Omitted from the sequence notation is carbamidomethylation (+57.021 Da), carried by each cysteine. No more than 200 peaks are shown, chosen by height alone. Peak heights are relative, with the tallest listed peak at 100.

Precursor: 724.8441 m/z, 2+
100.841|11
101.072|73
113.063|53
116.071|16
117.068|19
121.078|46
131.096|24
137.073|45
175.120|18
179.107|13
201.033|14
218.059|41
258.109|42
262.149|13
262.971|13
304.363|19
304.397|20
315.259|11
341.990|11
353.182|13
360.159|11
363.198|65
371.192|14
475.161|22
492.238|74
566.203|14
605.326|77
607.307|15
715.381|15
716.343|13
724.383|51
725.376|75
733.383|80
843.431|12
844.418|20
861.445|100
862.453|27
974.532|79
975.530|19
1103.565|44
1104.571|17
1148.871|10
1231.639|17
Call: GCQELQQLETSR
Confidence: 0.99
Calculated mass: 1447.6725 Da
Precursor error: +0.8 ppm
Matched intensity: 66%
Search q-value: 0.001
Protein match: Cytosol aminopeptidase (1281173, Q7PYI2)
Location: 138-149
Organism: Anopheles gambiae
Precursor neutral mass: 1447.674 Da
Residues the ladder does not order: G1-C2
Peak annotations: immonium Q at 101.07, y1 at 175.12, b2 at 218.06, internal QE at 258.11, y2 at 262.15, internal QEL-H2O at 353.18, y3 at 363.20, internal QEL at 371.19, b4 at 475.16, y4 at 492.24, y5 at 605.33, y10-H2O(2+) at 607.31, y6-H2O at 715.38, p-NH3(2+) at 716.34, y6 at 733.38, y7-H2O at 843.43, y7-NH3 at 844.42, y7 at 861.45, y7 M+1 at 862.45, y8 at 974.53, y8 M+1 at 975.53, y9 at 1103.57, y9 M+1 at 1104.57, y10 at 1231.64

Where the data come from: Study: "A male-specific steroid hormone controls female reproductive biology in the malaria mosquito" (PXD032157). Species: Anopheles gambiae str. PEST. The sample: material: female atrium (lower reproductive tract); treatment: mated to unlabelled male; time: 24 hours post-mating; extract: pellet (insoluble fraction). Cleaved with trypsin. The measurements used Q Exactive HF as the mass spectrometer and HCD for fragmentation.